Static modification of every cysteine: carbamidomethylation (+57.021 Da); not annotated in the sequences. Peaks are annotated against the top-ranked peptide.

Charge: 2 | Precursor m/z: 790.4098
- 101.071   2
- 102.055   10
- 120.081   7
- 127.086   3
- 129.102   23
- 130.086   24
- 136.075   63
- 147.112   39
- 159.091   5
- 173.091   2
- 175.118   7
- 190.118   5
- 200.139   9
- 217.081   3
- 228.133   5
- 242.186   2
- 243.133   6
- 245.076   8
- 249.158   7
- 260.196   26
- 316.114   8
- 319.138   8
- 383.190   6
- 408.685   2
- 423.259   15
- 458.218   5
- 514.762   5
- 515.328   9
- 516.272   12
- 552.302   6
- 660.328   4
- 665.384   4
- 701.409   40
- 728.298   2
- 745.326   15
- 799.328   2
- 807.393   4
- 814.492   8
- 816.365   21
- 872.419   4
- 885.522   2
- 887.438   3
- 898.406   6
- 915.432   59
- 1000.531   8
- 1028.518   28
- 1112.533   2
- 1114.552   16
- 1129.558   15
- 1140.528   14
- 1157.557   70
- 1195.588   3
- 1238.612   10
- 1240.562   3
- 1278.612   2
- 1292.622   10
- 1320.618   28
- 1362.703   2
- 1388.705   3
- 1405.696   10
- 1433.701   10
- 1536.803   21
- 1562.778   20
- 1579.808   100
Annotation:
y(1) +K	147.112
y(2) +L	260.196
y(3) +Y	423.259
y(4) +E	552.302
y(5) +L	665.384
b(6)	745.326
b(7) +A	816.365
b(7)++	408.685
b(8) +V	915.432
b(8)++	458.218
b(9) +L	1028.518
b(9)++	514.762
b(10) +E	1157.557
b(11) +Y	1320.618
b(12) +L	1433.701
y(1)-H2O	129.102
y(1)-NH3	130.086
y(2)-H2O	242.186
b(6)-NH3	728.298
b(8)-NH3	898.406
b(10)-NH3	1140.528
a(8)	887.438
a(10)	1129.558
a(11)	1292.622
p	1579.808
int. ED-CO	217.081
int. LE	243.133
int. ED	245.076
int. EDA	316.114
imm. E	102.055
imm. Y	136.075
Putative IDs:
1. (carb)-GMLREDAVLEYLK: uncertain, 55%
2. another sequence or form: uncertain, 45%
Precursor neutral mass: 1578.805 Da

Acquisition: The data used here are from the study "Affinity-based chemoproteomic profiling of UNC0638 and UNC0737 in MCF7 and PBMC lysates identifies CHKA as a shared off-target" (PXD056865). The origin of the sample is Homo sapiens. Affinity-based chemoproteomics was used to find protein targets of the G9a/GLP inhibitor UNC0638 and its inactive control UNC0737. A biotinylated UNC0638 analogue on streptavidin beads enriched binders from MCF7 or PBMC lysates pre-incubated with DMSO, UNC0638 or UNC0737 as competitors. Protein digestion was performed with trypsin. Data were collected on Q Exactive. These are deconvoluted peaks, so an ion of higher charge, the precursor included, can appear at its 1+ m/z.